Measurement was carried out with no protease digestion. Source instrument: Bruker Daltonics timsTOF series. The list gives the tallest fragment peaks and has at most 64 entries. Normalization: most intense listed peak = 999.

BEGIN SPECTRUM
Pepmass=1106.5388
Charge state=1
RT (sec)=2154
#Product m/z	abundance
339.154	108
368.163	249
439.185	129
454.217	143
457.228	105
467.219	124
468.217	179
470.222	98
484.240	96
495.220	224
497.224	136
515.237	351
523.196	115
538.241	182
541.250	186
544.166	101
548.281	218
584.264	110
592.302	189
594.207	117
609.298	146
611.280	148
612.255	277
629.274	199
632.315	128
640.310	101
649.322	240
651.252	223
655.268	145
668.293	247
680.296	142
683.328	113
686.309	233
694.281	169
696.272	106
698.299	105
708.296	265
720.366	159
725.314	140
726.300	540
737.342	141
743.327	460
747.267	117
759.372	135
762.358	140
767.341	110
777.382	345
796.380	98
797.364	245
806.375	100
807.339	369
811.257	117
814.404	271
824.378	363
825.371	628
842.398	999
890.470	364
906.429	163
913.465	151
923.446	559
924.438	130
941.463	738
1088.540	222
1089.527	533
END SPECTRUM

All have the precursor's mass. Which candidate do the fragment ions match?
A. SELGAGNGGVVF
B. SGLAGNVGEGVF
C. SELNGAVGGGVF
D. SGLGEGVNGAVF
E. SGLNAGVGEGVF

Candidate A. Matched ions (b and y): 11 for A, 2 for B, 4 for C, 2 for D and 2 for E.

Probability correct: 99%
Ion assignments:
| m/z | ion |
|---|---|
| 497.224 | b6-H2O |
| 515.237 | b6 |
| 592.302 | y6 |
| 611.280 | b7-H2O |
| 612.255 | b7-NH3 |
| 629.274 | b7 |
| 632.315 | y7-NH3 |
| 649.322 | y7 |
| 668.293 | b8-H2O |
| 686.309 | b8 |
| 720.366 | y8 |
| 725.314 | b9-H2O |
| 726.300 | b9-NH3 |
| 743.327 | b9 |
| 777.382 | y9 |
| 814.404 | a10 |
| 824.378 | b10-H2O |
| 825.371 | b10-NH3 |
| 842.398 | b10 |
| 890.470 | y10 |
| 913.465 | a11 |
| 923.446 | b11-H2O |
| 924.438 | b11-NH3 |
| 941.463 | b11 |
| 1088.540 | prec-H2O |
| 1089.527 | prec-NH3 |